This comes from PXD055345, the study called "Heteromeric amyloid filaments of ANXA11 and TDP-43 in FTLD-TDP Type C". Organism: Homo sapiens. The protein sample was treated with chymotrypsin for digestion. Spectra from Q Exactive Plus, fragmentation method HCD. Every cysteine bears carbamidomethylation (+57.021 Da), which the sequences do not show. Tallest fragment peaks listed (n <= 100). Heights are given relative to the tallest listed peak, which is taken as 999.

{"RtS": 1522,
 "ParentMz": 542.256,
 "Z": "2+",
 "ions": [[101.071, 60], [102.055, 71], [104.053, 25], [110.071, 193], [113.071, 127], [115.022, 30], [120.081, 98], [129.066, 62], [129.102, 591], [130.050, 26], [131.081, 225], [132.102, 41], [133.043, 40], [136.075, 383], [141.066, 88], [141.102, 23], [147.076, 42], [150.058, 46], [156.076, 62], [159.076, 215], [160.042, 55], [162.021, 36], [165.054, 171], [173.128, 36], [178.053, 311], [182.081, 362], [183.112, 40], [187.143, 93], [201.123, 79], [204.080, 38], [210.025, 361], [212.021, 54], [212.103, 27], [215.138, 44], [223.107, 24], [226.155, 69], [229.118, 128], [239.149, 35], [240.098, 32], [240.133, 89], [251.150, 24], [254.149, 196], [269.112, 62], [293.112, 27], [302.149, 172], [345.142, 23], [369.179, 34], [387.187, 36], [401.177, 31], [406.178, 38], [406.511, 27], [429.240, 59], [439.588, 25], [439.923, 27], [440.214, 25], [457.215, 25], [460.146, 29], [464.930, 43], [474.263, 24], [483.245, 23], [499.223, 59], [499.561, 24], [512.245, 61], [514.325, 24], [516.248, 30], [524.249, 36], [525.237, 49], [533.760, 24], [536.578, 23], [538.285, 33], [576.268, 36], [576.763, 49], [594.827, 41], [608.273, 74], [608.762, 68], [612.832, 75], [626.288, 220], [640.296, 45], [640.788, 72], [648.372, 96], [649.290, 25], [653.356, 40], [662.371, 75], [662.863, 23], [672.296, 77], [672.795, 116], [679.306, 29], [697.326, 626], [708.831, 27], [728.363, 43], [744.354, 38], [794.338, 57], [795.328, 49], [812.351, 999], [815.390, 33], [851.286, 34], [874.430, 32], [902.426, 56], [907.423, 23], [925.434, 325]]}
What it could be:
#1 GTLDANRSSY: 99%
Modifications: none; Molecular formula: C44H70N14O18; Explained intensity: 49%; Bond coverage: 8 of 9; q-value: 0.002; From protein: Fascin (FSCN1, Q16658); Residues: 402-411; Protein's organism: Homo sapiens; Cleavage: one end was not made by the enzyme; Order taken from the database: G1-T2
Matched peaks: 182.081 -> y1; 269.112 -> y2; 512.245 -> y4; 626.288 -> y5; 697.326 -> y6; 812.351 -> y7; 925.434 -> y8; 159.076 -> b2; 387.187 -> b4; 728.363 -> b7; 902.426 -> b9; 608.273 -> y5-H2O; 794.338 -> y7-H2O; 795.328 -> y7-NH3; 907.423 -> y8-H2O; 141.066 -> b2-H2O; 254.149 -> b3-H2O; 369.179 -> b4-H2O; 440.214 -> b5-H2O; 131.081 -> a2; 874.430 -> a9; 187.143 -> internal-TL-CO; 201.123 -> internal-LD-CO; 215.138 -> internal-TL; 229.118 -> internal-LD; 457.215 -> internal-DANR; 136.075 -> immonium Y